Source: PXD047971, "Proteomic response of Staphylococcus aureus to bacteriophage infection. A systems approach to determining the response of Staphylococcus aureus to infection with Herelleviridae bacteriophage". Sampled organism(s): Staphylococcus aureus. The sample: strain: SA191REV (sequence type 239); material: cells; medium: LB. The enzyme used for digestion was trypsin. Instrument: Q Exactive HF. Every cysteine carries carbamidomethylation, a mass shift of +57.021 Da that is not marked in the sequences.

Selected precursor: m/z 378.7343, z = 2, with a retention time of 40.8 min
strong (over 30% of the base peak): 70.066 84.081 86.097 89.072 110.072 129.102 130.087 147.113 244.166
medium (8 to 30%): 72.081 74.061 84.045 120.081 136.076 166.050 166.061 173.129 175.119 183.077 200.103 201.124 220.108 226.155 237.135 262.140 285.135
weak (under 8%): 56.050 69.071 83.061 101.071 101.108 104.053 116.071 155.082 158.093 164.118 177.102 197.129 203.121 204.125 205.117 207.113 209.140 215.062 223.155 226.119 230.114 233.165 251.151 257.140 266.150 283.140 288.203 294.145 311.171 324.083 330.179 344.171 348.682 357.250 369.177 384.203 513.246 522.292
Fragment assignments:
mz,ion
147.113,y_1 +K
244.166,y_2 +P
357.250,y_3 +I
200.103,b_2 +AQ
129.102,y_1-H2O
130.087,y_1-NH3
226.155,y_2-H2O
183.077,b_2-NH3
283.140,b_3-H2O
173.129,internal TV-CO
201.124,internal TV
230.114,internal QT
70.066,Imm-P
72.081,Imm-V
74.061,Imm-T
84.045,Imm-Q-NH3
84.081,Imm-K-NH3
86.097,Imm-L/I
101.071,Imm-Q
101.108,Imm-K
Candidates, best first: {"AQTVIPK": "moderate"}
Precursor neutral mass: 755.454 Da